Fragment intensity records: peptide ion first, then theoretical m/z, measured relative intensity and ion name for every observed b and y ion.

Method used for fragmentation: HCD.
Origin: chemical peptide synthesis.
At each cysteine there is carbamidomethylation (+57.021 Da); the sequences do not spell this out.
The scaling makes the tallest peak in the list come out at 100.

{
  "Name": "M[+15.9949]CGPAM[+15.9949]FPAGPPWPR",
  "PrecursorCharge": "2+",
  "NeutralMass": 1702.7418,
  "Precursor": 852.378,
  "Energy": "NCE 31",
  "moz": [175.119,272.172,308.073,365.095,533.185,555.304,652.357,670.334,680.220,698.845,709.378,780.415,827.288,877.468,1024.536,1171.572,1339.662,1396.683],
  "intensity": [9,25,29,16,6,4,23,3,3,6,23,4,3,100,47,10,9,6],
  "assignment": ["y1","y2","b2","b3","b5","y4","y5","y12²⁺","b6","y13²⁺","y6","y7","b7","y8","y9","y10","y12","y13"]
}

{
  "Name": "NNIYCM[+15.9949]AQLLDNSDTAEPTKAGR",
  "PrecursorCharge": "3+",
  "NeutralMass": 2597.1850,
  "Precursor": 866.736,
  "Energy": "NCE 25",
  "moz": [229.093,342.177,505.241,623.805,629.373,681.318,737.860,794.402,858.432,893.950,967.468,1047.483,1129.015,1185.557,1361.629],
  "intensity": [100,94,13,13,18,11,12,30,23,25,30,55,99,12,10],
  "assignment": ["b2","b3","b4","y12²⁺","y6","y13²⁺","y14²⁺","y15²⁺","y16²⁺","y17²⁺","y18²⁺","y19²⁺","y20²⁺","y21²⁺","y13"]
}

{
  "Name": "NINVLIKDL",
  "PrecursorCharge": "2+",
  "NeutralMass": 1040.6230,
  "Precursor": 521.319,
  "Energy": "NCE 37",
  "moz": [132.102,228.134,247.129,342.177,375.224,441.246,488.308,554.330,601.392,700.460,814.503],
  "intensity": [9,58,9,33,100,12,31,3,17,4,15],
  "assignment": ["y1","b2","y2","b3","y3","b4","y4","b5","y5","y6","y7"]
}

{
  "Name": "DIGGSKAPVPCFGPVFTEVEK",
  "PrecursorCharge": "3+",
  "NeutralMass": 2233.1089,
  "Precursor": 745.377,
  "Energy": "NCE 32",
  "moz": [147.113,229.118,276.155,286.140,343.161,363.693,375.224,413.227,430.193,461.753,474.755,503.266,504.266,558.288,576.800,605.314,615.303,629.325,643.814,656.816,705.342,726.378,752.383,803.403,825.446,838.921,851.451,902.969,922.499,948.504,974.995,1003.506,1005.525,1082.530,1152.594,1229.598,1286.620,1312.624,1409.677,1605.798,1676.835],
  "intensity": [10,38,11,5,4,9,13,2,7,3,22,4,11,10,1,25,2,56,2,5,67,9,46,2,100,3,11,3,1,53,2,19,68,9,47,2,4,13,37,13,2],
  "assignment": ["y1","b2","y2","b3","b4","b8²⁺","y3","b9²⁺","b5","b10²⁺","y8²⁺","y9²⁺","y4","b6","y10²⁺","y5","b12²⁺","b7","b13²⁺","y11²⁺","y12²⁺","b8","y6","y14²⁺","b9","y15²⁺","y7","y16²⁺","b10","y8","y18²⁺","y19²⁺","y9","b11","y10","b12","b13","y11","y12","y14","y15"]
}

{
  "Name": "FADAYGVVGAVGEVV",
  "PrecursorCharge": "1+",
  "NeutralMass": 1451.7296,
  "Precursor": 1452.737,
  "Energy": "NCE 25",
  "moz": [502.287,568.240,625.262,630.346,724.330,729.414,823.398,828.483,880.420,885.504,951.457,1048.567,1050.526,1107.547,1236.589,1335.658],
  "intensity": [7,16,12,15,68,38,67,5,38,13,100,5,80,18,45,30],
  "assignment": ["y5","b5","b6","y7","b7","y8","b8","y9","b9","y10","b10","y11","b11","b12","b13","b14"]
}

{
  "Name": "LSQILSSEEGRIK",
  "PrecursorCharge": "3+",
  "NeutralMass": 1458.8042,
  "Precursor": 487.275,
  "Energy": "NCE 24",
  "moz": [147.113,201.123,329.182,409.722,442.266,453.238,473.319,509.780,566.322,602.362,630.351,673.867,905.469],
  "intensity": [12,31,14,4,6,17,3,39,46,3,65,100,8],
  "assignment": ["y1","b2","b3","y7²⁺","b4","y8²⁺","y4","y9²⁺","y10²⁺","y5","y11²⁺","y12²⁺","y8"]
}